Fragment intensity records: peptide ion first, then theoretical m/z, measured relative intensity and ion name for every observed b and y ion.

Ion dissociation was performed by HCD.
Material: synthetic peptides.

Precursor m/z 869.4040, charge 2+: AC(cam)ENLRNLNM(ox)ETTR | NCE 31
• 175.119:100 y(1)
• 232.075:31 b(2)
• 377.214:87 y(3)
• 689.349:99 y(11) 2+
• 744.346:30 b(6)
• 753.870:26 y(12) 2+
• 858.389:26 b(7)
• 971.473:32 b(8)
• 994.462:54 y(8)
• 1085.516:34 b(9)
• 1361.594:45 b(11)

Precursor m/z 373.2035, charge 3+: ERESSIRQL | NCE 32
• 132.102:64 y(1)
• 286.151:31 b(2)
• 416.262:100 y(3)
• 429.725:50 b(7) 2+
• 529.346:34 y(4)
• 589.258:30 b(5)

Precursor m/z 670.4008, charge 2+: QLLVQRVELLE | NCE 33
• 148.060:53 y(1)
• 242.150:64 b(2)
• 261.145:71 y(2)
• 355.234:46 b(3)
• 369.735:2 b(6) 2+
• 374.229:5 y(3)
• 419.269:2 b(7) 2+
• 454.302:5 b(4)
• 483.790:23 b(8) 2+
• 503.271:2 y(4)
• 540.332:8 b(9) 2+
• 582.361:1 b(5)
• 596.874:3 b(10) 2+
• 738.462:5 b(6)
• 758.441:17 y(6)
• 837.531:5 b(7)
• 886.499:44 y(7)
• 966.573:33 b(8)
• 985.568:63 y(8)
• 1079.657:32 b(9)
• 1098.652:100 y(9)
• 1192.741:6 b(10)
• 1211.736:8 y(10)

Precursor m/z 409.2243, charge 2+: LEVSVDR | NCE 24
• 175.119:4 y(1)
• 238.627:1 y(4) 2+
• 243.134:62 b(2)
• 288.161:3 y(5) 2+
• 290.146:3 y(2)
• 342.202:4 b(3)
• 352.682:1 y(6) 2+
• 389.214:5 y(3)
• 429.234:1 b(4)
• 476.246:37 y(4)
• 575.315:100 y(5)
• 704.357:17 y(6)

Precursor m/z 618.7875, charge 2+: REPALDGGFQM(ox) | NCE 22
• 166.053:100 y(1)
• 286.151:41 b(2)
• 294.112:49 y(2)
• 398.701:6 b(8) 2+
• 441.180:12 y(3)
• 454.241:14 b(4)
• 472.235:9 b(9) 2+
• 498.202:4 y(4)
• 536.265:19 b(10) 2+
• 555.223:17 y(5)
• 567.325:46 b(5)
• 670.250:21 y(6)
• 682.352:34 b(6)
• 739.373:10 b(7)
• 783.334:7 y(7)
• 796.395:33 b(8)
• 943.463:73 b(9)
• 951.424:23 y(9)
• 1071.522:77 b(10)

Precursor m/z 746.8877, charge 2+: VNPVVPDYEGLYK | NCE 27
• 147.113:1 y(1)
• 214.119:20 b(2)
• 310.176:2 y(2)
• 311.171:11 b(3)
• 410.240:21 b(4)
• 423.260:1 y(3)
• 480.282:4 y(4)
• 492.737:5 y(8) 2+
• 509.308:10 b(5)
• 542.271:8 y(9) 2+
• 609.324:1 y(5)
• 640.332:65 y(11) 2+
• 697.354:2 y(12) 2+
• 772.388:5 y(6)
• 887.415:2 y(7)
• 984.467:100 y(8)
• 1083.536:27 y(9)
• 1182.604:4 y(10)
• 1183.599:1 b(11)
• 1279.657:19 y(11)

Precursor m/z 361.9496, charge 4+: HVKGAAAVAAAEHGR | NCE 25
• 175.119:7 y(1)
• 185.103:23 y(3) 2+
• 211.629:2 b(4) 2+
• 232.140:27 y(2)
• 237.135:17 b(2)
• 247.148:14 b(5) 2+
• 249.625:6 y(4) 2+
• 270.812:4 y(8) 3+
• 282.666:18 b(6) 2+
• 285.143:25 y(5) 2+
• 318.185:22 b(7) 2+
• 320.662:48 y(6) 2+
• 356.180:100 y(7) 2+
• 365.230:3 b(3)
• 367.719:13 b(8) 2+
• 369.199:52 y(3)
• 403.238:21 b(9) 2+
• 403.555:3 y(13) 3+
• 405.219:1 b(13) 3+
• 405.714:38 y(8) 2+
• 422.251:4 b(4)
• 436.577:3 y(14) 3+
• 438.756:16 b(10) 2+
• 441.233:19 y(9) 2+
• 474.275:2 b(11) 2+
• 476.752:7 y(10) 2+
• 493.288:12 b(5)
• 498.242:35 y(4)
• 512.270:1 y(11) 2+
• 540.781:3 y(12) 2+
• 564.325:14 b(6)
• 569.279:47 y(5)
• 635.362:23 b(7)
• 640.316:38 y(6)
• 711.353:39 y(7)
• 734.431:2 b(8)
• 805.468:3 b(9)
• 810.422:2 y(8)
• 876.505:1 b(10)

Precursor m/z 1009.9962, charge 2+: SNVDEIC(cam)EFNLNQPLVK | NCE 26
• 147.113:12 y(1)
• 202.082:32 b(2)
• 246.181:9 y(2)
• 301.151:13 b(3)
• 359.265:3 y(3)
• 416.178:14 b(4)
• 456.318:80 y(4)
• 545.220:36 b(5)
• 584.377:11 y(5)
• 658.304:27 b(6)
• 681.348:3 y(11) 2+
• 698.420:28 y(6)
• 737.890:2 y(12) 2+
• 802.411:1 y(13) 2+
• 811.504:18 y(7)
• 818.335:7 b(7)
• 859.925:1 y(14) 2+
• 909.459:3 y(15) 2+
• 925.547:38 y(8)
• 947.378:9 b(8)
• 1072.615:36 y(9)
• 1094.446:9 b(9)
• 1201.658:30 y(10)
• 1208.489:4 b(10)
• 1321.573:11 b(11)
• 1361.688:100 y(11)
• 1435.616:4 b(12)
• 1474.772:31 y(12)
• 1563.674:12 b(13)
• 1603.815:10 y(13)
• 1718.842:15 y(14)
• 1773.811:1 b(15)
• 1817.910:1 y(15)
• 1872.880:2 b(16)

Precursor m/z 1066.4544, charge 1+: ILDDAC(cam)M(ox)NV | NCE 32
• 227.175:29 b(2)
• 232.129:13 y(2)
• 342.202:23 b(3)
• 379.165:77 y(3)
• 457.229:40 b(4)
• 528.266:51 b(5)
• 539.195:100 y(4)
• 610.232:9 y(5)
• 688.297:38 b(6)
• 835.332:12 b(7)
• 949.375:13 b(8)

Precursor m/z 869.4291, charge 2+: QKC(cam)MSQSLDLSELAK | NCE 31
• 147.113:37 y(1)
• 218.150:49 y(2)
• 257.161:17 b(2)
• 331.234:40 y(3)
• 417.191:46 b(3)
• 460.277:21 y(4)
• 547.309:41 y(5)
• 548.232:5 b(4)
• 596.278:6 b(10) 2+
• 635.264:4 b(5)
• 660.393:54 y(6)
• 704.316:7 b(12) 2+
• 741.352:7 y(13) 2+
• 775.420:43 y(7)
• 796.376:4 b(14) 2+
• 805.400:48 y(14) 2+
• 888.504:34 y(8)
• 975.536:85 y(9)
• 1078.466:16 b(9)
• 1103.594:36 y(10)
• 1190.626:92 y(11)
• 1321.667:58 y(12)
• 1481.697:100 y(13)

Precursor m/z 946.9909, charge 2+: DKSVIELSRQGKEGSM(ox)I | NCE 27
• 244.129:17 b(2)
• 423.191:14 y(4)
• 430.230:16 b(4)
• 543.314:36 b(5)
• 671.378:22 b(12) 2+
• 732.380:18 y(13) 2+
• 735.899:52 b(13) 2+
• 781.914:26 y(14) 2+
• 785.440:20 b(7)
• 807.926:34 b(15) 2+
• 825.430:73 y(15) 2+
• 881.444:93 b(16) 2+
• 889.477:100 y(16) 2+
• 1028.573:23 b(9)
• 1108.542:47 y(10)
• 1221.626:20 y(11)
• 1341.749:31 b(12)
• 1350.668:22 y(12)